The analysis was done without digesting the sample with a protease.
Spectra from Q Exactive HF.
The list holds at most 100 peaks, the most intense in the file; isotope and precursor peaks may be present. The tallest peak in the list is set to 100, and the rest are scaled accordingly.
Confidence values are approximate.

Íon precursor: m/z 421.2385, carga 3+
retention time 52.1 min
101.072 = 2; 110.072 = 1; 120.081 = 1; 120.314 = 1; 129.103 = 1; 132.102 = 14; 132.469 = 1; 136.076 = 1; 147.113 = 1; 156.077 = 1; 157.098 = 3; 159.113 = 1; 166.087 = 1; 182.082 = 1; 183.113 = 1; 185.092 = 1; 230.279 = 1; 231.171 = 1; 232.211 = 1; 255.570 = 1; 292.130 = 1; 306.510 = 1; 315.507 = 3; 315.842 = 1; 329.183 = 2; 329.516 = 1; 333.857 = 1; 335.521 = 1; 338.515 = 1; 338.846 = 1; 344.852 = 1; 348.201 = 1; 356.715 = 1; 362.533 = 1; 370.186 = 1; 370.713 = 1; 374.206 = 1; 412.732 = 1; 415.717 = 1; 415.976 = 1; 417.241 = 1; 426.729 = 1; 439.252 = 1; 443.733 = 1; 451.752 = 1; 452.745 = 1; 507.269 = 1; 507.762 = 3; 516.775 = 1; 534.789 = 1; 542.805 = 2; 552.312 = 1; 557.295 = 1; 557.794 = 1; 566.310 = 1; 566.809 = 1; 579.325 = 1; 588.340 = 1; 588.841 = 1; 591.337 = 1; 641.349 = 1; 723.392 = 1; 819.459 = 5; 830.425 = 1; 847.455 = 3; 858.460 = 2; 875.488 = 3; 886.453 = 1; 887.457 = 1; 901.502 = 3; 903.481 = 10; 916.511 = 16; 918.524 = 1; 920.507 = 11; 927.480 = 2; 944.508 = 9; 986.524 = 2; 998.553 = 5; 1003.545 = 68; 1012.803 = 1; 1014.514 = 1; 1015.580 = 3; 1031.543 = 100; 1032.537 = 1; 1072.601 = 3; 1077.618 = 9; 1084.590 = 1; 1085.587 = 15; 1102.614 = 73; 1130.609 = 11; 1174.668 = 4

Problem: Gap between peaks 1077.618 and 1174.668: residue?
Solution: With a residue mass of 97.053, proline (P) matches the gap of 97.050.

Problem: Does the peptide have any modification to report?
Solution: None to report.

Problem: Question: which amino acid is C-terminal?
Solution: Leucine or isoleucine, written L/I.

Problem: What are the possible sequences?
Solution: SPSGRRVYQVL
ID confidence: very high, 99%

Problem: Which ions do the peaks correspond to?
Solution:
  1031.543 b9
  1102.614 a10
  1003.545 a9
  132.102 y1
  1130.609 b10
  903.481 b8
  1077.618 y9
  1174.668 y10
  875.488 a8
  157.098 a2
  507.762 b9-NH3²⁺
  101.072 imm. Q
  136.076 imm. Y
  641.349 b6
  231.171 y2
  507.269 b9-H2O²⁺
  185.092 b2
  579.325 y10-NH3²⁺
  886.453 b8-NH3
  723.392 b7-NH3
  1014.514 b9-NH3
  370.713 b7²⁺
  557.295 b10-NH3²⁺
  443.733 b8-NH3²⁺
  292.130 int YQ
  887.457 b8-NH3+i
  1032.537 b9+i

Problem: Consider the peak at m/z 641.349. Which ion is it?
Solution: The signal at m/z 641.349 is annotated b6: the first 6 residues (SPSGRR), charge 1+.

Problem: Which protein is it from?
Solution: Zinc finger SWIM domain-containing protein 7 (ZSWIM7, Q19AV6), residues 59 to 69.

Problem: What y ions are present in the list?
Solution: y1, y2, y9 and y10.

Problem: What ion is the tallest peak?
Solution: m/z 1031.543 represents b9, namely the first 9 residues (SPSGRRVYQ), charge 1+.